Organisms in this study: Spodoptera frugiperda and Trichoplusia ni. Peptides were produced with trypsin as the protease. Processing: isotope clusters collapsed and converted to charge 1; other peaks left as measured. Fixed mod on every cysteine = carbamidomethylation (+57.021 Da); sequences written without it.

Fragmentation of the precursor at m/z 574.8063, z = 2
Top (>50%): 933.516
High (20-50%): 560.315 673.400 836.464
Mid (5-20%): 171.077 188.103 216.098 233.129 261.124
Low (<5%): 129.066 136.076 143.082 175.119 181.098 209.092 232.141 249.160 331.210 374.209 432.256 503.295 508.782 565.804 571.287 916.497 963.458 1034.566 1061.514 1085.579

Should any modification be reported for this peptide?
No, none to report.

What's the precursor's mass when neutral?
1147.598 Da, where the mass equals 2 times (m/z − 1.00728).

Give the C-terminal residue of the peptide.
It is arginine (R).

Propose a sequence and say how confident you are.
#1 NTPYLGATVGR: 99%

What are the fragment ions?
129.066 internal GA; 136.076 imm(Y); 175.119 y1; 188.103 a2; 216.098 b2; 232.141 y2; 233.129 internal PY-CO; 261.124 internal PY; 331.210 y3; 374.209 internal PYL; 432.256 y4; 503.295 y5; 508.782 y10-H2O²⁺; 560.315 y6; 565.804 precursor-H2O²⁺; 571.287 b5-H2O; 673.400 y7; 836.464 y8; 916.497 y9-NH3; 933.516 y9; 1034.566 y10

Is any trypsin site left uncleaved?
Zero missed sites.

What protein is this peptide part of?
Galactose mutarotase (SFRICE_008985, A0A2H1VBA2, Spodoptera frugiperda), residues 784 to 794 (not unique: other genes encoding it, 3).

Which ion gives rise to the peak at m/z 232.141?
m/z 232.141 is labelled y2, which refers to the last 2 residues (GR), charge 1+.

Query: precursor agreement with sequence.
The calculated value is m/z 574.8066, and the resulting error is -0.5 ppm.